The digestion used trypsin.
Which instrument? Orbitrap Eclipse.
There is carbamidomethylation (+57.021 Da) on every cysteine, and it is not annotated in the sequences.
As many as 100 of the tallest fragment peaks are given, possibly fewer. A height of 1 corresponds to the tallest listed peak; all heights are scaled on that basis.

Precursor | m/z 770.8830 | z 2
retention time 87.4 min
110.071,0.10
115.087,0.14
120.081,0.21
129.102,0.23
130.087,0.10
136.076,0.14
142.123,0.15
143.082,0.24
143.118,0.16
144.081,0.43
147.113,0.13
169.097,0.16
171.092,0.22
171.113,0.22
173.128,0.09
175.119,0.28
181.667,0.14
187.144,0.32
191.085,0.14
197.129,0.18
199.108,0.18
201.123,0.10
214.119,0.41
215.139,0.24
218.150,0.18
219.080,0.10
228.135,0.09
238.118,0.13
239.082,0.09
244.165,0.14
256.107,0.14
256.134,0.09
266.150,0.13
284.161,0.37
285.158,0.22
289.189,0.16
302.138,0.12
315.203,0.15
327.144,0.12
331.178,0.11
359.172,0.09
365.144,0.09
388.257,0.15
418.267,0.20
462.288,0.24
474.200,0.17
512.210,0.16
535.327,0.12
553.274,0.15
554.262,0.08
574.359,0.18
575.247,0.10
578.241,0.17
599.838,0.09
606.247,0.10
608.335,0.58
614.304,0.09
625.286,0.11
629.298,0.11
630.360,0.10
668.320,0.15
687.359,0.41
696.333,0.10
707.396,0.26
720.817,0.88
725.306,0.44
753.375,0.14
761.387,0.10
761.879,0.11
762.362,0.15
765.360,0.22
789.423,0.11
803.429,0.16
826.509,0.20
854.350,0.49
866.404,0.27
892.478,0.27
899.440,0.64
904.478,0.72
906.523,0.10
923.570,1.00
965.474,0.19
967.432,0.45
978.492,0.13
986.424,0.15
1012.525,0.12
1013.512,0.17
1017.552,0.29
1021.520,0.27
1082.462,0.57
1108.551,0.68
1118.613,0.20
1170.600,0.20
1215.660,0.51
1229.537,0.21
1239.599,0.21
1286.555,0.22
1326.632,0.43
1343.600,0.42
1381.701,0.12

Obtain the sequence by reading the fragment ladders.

Neutral mass 1539.751 Da (precursor m/z 770.8830, 2+).

Reading from the C-terminal end, the y series starts at water plus a proton (19.018):
y1 147.113: +128.095 = K
y2 218.150: +71.037 = A
y3 289.189: +71.039 = A
y4 388.257: +99.068 = V
y5 535.327: +147.070 = F
y(n) 892.478: +357.151 = an unresolved gap
y(n) 1021.520: +129.042 = E
y(n) 1108.551: +87.031 = S
y(n) 1239.599: +131.048 = M
y(n) 1326.632: +87.033 = S
Step from the final y ion to the whole peptide (MH+): 214.13 = a mass that would fit L/I + T

What the steps support is [214.13 Da]SMSE[357.151 Da]FVAAK; they leave the rest open.

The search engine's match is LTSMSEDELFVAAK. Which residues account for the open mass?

Gap 214.13 -> LT (214.132)
Gap 357.151 -> DEL (357.154)
The peptide's calculated mass is 1539.749 Da.

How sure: secure, 99%
Identified fragments: 120.08 -> immonium F, 129.10 -> y1-H2O, 130.09 -> y1-NH3, 147.11 -> y1, 187.14 -> a2, 197.13 -> b2-H2O, 201.12 -> y2-NH3, 215.14 -> b2, 218.15 -> y2, 284.16 -> b3-H2O, 289.19 -> y3, 388.26 -> y4, 535.33 -> y5, 761.88 -> precursor-H2O++, 762.36 -> precursor-NH3++, 892.48 -> y8, 1021.52 -> y9, 1108.55 -> y10, 1239.60 -> y11, 1326.63 -> y12
Likely also present: TPGGFDIEFGCEGR [z=2] - 175.12 -> y1, 199.11 -> b2, 575.25 -> b6, 725.31 -> y6, 854.35 -> y7, 967.43 -> y8, 1082.46 -> y9, 1286.56 -> y11